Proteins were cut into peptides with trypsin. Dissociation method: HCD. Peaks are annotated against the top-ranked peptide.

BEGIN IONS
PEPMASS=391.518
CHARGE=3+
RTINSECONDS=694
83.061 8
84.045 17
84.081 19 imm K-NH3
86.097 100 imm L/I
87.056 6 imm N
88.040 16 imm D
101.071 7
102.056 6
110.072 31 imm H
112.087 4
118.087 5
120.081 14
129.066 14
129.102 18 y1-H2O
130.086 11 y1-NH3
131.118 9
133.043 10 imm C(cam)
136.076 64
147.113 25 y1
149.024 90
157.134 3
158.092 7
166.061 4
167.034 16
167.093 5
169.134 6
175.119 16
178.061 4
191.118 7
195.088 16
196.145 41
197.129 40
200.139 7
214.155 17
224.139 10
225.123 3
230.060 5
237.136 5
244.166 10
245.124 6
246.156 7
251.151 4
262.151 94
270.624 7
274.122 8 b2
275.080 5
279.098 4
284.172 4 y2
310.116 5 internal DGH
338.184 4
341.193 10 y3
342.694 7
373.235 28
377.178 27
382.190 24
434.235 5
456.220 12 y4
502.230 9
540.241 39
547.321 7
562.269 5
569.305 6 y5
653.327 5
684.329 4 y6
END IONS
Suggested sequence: LC[Carbamidomethyl]NTDLDGHK
Confidence: high, 99%
Alternative assignments: none in contention
Modifications: carbamidomethylation on C2
Share of listed intensity explained: 28%
Bonds covered: 7 of 9
Precursor neutral mass: 1171.532 Da
Order taken from the database: L1-C2, N3-T4